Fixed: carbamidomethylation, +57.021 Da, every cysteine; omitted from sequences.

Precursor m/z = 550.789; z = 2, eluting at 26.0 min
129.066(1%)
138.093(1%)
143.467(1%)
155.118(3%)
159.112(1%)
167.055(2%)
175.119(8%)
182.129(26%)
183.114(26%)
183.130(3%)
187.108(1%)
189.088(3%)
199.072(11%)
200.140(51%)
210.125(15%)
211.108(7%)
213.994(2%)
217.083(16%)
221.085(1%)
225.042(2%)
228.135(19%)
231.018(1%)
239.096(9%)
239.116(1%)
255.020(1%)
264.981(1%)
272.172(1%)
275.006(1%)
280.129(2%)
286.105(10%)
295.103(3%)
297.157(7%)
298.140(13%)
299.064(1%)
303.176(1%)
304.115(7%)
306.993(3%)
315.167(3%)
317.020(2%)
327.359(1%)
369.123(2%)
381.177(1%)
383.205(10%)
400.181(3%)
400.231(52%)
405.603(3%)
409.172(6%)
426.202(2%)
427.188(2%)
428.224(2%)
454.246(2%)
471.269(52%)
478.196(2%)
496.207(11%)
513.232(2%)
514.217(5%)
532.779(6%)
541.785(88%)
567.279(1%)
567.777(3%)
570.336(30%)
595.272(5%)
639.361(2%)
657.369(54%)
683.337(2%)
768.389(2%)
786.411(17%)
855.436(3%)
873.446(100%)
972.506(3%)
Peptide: QVSESVAPGAR (99%)
Modified residues: none
Elemental formula: C45H77N15O17
Theoretical neutral mass: 1099.5622 Da
Explained intensity: 81%
Cleavages seen: 9 of 10
Ions assigned: y9 873.446, precursor-H2O++ 541.785, y7 657.369, y4 400.231, y5 471.269, a2 200.140, y6 570.336, b2 228.135, y8 786.411, SE internal 217.083, b2-H2O 210.125, b3-NH3 298.140, SE-H2O internal 199.072, SES-H2O internal 286.105, y4-NH3 383.205, y1 175.119, b2-NH3 211.108, SES internal 304.115, b3-H2O 297.157, b5-NH3 514.217, SE-CO internal 189.088, y10 972.506, b3 315.167, b5-H2O 513.232, b4-NH3 427.188, b4-H2O 426.202, b7-H2O 683.337, y5-NH3 454.246, y7-H2O 639.361, y9-H2O++ 428.224, GA internal 129.066, VS internal 187.108, y3 303.176, VS-CO internal 159.112

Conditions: The sample derives from Homo sapiens. Ions fragmented via HCD.